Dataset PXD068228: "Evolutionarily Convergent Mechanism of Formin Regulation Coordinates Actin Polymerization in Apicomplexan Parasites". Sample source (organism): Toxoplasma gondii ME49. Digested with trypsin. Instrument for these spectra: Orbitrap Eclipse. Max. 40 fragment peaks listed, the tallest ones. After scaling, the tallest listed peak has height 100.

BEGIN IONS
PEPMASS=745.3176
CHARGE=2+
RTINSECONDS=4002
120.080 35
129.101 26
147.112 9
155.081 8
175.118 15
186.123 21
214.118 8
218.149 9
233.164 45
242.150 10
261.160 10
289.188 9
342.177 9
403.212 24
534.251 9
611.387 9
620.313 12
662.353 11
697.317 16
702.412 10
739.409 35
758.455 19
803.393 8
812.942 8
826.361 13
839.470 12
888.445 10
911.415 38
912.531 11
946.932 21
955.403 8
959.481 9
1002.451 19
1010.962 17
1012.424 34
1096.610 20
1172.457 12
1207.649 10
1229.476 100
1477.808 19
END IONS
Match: FIGC[Carbamidomethyl]GEEYMPMR 99%
Modifications: carbamidomethylation on C4
Chemical formula: C64H96N16O19S3
Bonds covered: 9 of 11
From protein: GAP40 protein (GAP40, A0A125YP06)
Protein positions: 140-151
Stretches of unproven order: F1-I2, P10-M11
Peak assignments: 1229.476 y10, 233.164 a2, 120.080 F immonium, 1012.424 y8, 403.212 y3, 697.317 y5, 175.118 y1, 826.361 y6, 1172.457 y9, 261.160 b2, 534.251 y4, 955.403 y7